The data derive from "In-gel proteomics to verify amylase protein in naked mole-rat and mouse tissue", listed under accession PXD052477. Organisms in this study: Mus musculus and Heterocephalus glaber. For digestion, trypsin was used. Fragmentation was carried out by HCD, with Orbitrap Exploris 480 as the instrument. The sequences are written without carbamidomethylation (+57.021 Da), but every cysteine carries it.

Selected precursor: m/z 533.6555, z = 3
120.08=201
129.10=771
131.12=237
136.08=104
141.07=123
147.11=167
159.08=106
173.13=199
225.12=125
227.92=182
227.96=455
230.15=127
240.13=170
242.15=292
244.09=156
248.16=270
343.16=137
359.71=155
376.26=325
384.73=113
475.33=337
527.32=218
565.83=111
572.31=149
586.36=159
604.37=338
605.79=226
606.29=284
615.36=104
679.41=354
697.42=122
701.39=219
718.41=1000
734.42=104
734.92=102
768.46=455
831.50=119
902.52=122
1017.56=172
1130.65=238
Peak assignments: 147.11 y1 +K | 248.16 y2 +T | 376.26 y3 +K | 475.33 y4 +V | 604.37 y5 +E | 718.41 y6 +N | 359.71 y6^2 | 831.50 y7 +L | 1017.56 y9 +DA | 1130.65 y10 +L | 565.83 y10^2 | 615.36 y11^2 +V | 679.41 y12^2 +K | 242.15 b2 +LQ | 697.42 b6 | 768.46 b7 +A | 384.73 b7^2 | 129.10 y1-H2O | 230.15 y2-H2O | 586.36 y5-H2O | 701.39 y6-NH3 | 734.42 y13-H2O^2 | 734.92 y13-NH3^2 | 225.12 b2-NH3 | 244.09 NE internal | 343.16 NEV internal
Sequence: LQKVLDALNEVKTK
Match confidence: firm
Runners-up: nothing close
Modified residues: none
Chemical formula: C71H127N19O22
Precursor error: +2.7 ppm
Intensity explained: 70%
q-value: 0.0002
From protein: Carbonic anhydrase (Ca1, A0AAX6ST34)
Neutral mass: 1597.945 Da
Stretches of unproven order: L1-Q2